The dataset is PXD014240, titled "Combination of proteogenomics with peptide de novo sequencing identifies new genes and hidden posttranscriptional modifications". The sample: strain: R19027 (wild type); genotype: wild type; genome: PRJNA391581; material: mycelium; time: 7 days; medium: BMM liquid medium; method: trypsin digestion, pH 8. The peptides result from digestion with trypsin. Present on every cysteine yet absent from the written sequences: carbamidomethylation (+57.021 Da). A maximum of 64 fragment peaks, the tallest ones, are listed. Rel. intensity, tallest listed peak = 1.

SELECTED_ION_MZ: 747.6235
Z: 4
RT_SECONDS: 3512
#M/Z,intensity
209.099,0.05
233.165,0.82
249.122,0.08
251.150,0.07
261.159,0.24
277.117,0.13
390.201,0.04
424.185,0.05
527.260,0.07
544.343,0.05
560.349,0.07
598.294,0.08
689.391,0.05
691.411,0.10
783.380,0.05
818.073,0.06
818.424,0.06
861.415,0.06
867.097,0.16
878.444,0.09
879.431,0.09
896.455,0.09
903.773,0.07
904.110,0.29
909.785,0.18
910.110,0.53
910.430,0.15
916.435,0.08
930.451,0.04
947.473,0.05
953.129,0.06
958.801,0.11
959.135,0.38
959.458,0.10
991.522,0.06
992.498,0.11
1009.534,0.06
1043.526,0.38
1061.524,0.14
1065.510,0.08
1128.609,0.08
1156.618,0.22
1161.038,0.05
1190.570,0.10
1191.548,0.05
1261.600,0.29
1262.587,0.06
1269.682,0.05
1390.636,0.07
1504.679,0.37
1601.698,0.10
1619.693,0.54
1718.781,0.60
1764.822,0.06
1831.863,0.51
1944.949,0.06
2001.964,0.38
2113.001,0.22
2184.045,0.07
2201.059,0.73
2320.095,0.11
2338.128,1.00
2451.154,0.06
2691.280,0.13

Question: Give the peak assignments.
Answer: 560.349 y4 | 689.391 y5 | 818.424 y6 | 947.473 y7 | 1061.524 y8 | 1190.570 y9 | 1261.600 y10 | 1390.636 y11 | 1504.679 y12 | 1619.693 y13 | 1718.781 y14 | 1831.863 y15 | 916.435 y15^2 | 1944.949 y16 | 2001.964 y17 | 1065.510 y18^2 | 2201.059 y19 | 2338.128 y20 | 909.785 y23^3 | 958.801 y24^3 | 261.159 b2 | 390.201 b3 | 1043.526 b9 | 1156.618 b10 | 1269.682 b11 | 930.451 y7-NH3 | 1601.698 y13-H2O | 2113.001 y18-NH3 | 2184.045 y19-NH3 | 2320.095 y20-H2O | 1161.038 y20-NH3^2 | 233.165 a2 | 249.122 int(FE-CO) | 251.150 int(LH) | 277.117 int(FE) | 424.185 int(FEF) | 527.260 int(EFLH)

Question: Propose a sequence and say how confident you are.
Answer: {"LFEFLHAQGIIVDNEAENEEERKEK": "99%"}